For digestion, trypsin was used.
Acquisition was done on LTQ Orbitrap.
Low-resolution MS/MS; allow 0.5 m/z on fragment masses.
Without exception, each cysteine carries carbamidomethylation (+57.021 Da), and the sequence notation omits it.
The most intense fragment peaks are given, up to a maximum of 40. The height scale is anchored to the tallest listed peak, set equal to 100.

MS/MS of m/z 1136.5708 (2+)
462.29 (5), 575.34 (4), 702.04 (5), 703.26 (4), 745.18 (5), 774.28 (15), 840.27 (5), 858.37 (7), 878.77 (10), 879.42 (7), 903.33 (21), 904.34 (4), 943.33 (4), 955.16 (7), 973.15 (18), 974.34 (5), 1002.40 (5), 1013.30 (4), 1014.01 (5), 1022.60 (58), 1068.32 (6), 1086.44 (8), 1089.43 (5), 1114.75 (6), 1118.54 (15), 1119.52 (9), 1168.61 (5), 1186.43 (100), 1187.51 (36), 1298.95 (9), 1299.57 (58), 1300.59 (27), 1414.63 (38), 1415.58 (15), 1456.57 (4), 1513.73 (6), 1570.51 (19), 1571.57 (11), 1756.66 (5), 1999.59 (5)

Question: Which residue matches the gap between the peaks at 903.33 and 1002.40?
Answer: The observed gap, 99.07, agrees with the residue mass of valine (V), 99.07.

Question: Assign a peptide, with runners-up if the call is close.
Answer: IDSAEWGVDLPSVEAQLGSHR[Label:13C(6)], probability 99%

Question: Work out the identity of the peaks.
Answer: 1186.43 is y11 | 1299.57 is y12 | 1022.60 is y19++ | 1414.63 is y13 | 1187.51 is y11 iso1 | 1300.59 is y12 iso1 | 903.33 is y8 | 1570.51 is y15 | 973.15 is b9 | 774.28 is y7 | 1415.58 is y13 iso1 | 1571.57 is y15 iso1 | 878.77 is y16++ | 1086.44 is b10 | 858.37 is b8 | 955.16 is b9-H2O | 1513.73 is y14 | 1068.32 is b10-H2O | 974.34 is b9 iso1 | 1002.40 is y9 | 462.29 is y4 | 1089.43 is y10 | 702.04 is b6 | 840.27 is b8-H2O | 1168.61 is y11-H2O | 1756.66 is y16 | 904.34 is y8 iso1 | 1013.30 is y19-H2O++ | 575.34 is y5 | 943.33 is y17++

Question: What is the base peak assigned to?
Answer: What appears at m/z 1186.43 is y11, namely the last 11 residues (PSVEAQLGSHR), charge 1+.

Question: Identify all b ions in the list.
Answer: b6, b8, b9 and b10.